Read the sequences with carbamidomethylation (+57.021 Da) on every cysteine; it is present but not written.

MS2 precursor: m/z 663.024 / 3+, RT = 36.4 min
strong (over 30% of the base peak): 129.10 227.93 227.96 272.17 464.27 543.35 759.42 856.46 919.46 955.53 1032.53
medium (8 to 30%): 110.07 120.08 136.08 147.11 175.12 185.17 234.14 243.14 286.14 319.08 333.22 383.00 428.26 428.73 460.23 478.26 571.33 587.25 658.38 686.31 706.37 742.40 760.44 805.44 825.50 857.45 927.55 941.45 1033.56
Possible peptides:
#1 NKAKEVGEVLCTDPLVSK (99%)
Modified residues: only the fixed ones
Formula: C85H147N23O29S
Calculated monoisotopic mass: 1986.0456 Da
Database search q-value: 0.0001
From protein: Succinate-semialdehyde dehydrogenase, mitochondrial (Aldh5a1, Q8BWF0)
Organism: Mus musculus
Neutral mass: 1986.050 Da
Matched peaks:
y1: 147.11
y2: 234.14
y3: 333.22
y5: 543.35
y6: 658.38
y7: 759.42
y8: 919.46
y8²⁺: 460.23
y9: 1032.53
b2: 243.14
b5: 571.33
b8: 856.46
b8²⁺: 428.73
b9: 955.53
b9²⁺: 478.26
y1-H2O: 129.10
y7-NH3: 742.40
internal EVG: 286.14

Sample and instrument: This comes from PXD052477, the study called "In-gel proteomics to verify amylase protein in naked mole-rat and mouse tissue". Species in the dataset: Mus musculus and Heterocephalus glaber. The sample: extract: in-gel tryptic digest. The digest was prepared with trypsin. These are HCD spectra acquired on Orbitrap Exploris 480.